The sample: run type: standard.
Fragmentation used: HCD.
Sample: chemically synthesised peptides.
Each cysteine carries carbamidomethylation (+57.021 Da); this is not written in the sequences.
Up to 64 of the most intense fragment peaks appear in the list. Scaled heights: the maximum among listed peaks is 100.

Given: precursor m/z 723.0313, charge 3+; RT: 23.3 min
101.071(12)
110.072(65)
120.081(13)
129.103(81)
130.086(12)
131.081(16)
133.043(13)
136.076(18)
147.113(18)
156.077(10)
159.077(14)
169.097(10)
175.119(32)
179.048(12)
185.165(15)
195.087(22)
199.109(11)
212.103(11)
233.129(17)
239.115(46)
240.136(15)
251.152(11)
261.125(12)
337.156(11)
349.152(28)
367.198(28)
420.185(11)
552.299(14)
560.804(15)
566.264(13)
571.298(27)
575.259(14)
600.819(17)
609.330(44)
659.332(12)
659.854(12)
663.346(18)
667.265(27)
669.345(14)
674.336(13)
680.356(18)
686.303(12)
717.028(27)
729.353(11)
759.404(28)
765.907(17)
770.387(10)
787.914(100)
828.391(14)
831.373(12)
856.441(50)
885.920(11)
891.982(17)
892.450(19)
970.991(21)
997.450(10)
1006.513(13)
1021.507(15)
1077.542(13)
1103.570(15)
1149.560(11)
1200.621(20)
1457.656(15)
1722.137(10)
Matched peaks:
y1: 175.119
y5: 669.345
y9++: 560.804
y10++: 609.330
y11++: 659.854
y13++: 759.404
y14++: 787.914
y15++: 856.441
y18++: 970.991
y8-NH3: 1006.513
y9-NH3: 1103.570
y10-NH3: 1200.621
y10-NH3++: 600.819
b6-H2O: 575.259
b9-H2O: 831.373
a2: 199.109
prec-H2O+++: 717.028
int(GT-CO): 131.081
int(GT): 159.077
int(HG): 195.087
int(PN): 212.103
immonium Q: 101.071
immonium H: 110.072
Best match: EPGTAHGAQTPPPTRPNWPR - fairly confident
Precursor mass error: +0.1 ppm
Backbone bonds with an ion: 9 of 19
Measured neutral mass: 2166.072 Da
Residues whose order the peaks leave open: E1-P2, G3-A5, A8-Q9, P12-R15, P16-P19